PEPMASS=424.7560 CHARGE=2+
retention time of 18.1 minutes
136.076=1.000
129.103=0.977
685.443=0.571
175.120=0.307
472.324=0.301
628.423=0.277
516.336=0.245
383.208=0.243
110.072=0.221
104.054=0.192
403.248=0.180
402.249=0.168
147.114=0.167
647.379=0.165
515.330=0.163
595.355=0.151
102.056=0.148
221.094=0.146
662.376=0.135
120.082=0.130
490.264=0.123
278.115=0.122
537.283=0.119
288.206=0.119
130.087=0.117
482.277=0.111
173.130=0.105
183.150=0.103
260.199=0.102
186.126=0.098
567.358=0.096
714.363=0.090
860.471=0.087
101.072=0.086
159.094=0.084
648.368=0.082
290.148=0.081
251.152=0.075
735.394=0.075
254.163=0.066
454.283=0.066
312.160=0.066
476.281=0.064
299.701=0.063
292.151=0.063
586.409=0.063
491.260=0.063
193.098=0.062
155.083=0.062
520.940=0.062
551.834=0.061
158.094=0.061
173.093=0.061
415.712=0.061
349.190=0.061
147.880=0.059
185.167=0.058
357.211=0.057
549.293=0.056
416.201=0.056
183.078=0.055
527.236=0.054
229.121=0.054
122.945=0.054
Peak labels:
y1: 175.120
y4: 472.324
y6: 628.423
y7: 685.443
b2: 221.094
b3: 278.115
b5: 490.264
y1-NH3: 158.094
a2: 193.098
Imm-Y: 136.076
ID: YGGVLLAR 99%
Mods: none
Formula: C39H65N11O10
Mass error: +6.9 ppm
Explained intensity: 32%
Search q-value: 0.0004
Protein: VWA containing CoxE protein (DEACI_0221, A0A8S0W9V6)
Residues: 259-266
Neutral mass: 847.497 Da

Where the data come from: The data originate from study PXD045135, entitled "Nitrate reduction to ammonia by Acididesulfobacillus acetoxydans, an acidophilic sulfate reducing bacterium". Sample origin: Acididesulfobacillus acetoxydans. Experimental condition: strain: DSM 29876; material: cells; medium: anoxic basal medium with glycerol and yeast extract; time: mid-exponential phase; treatment: nitrate as electron acceptor (20 mM nitrate). The digesting enzyme was trypsin. MS instrument: Orbitrap Exploris 480 | fragmentation: HCD.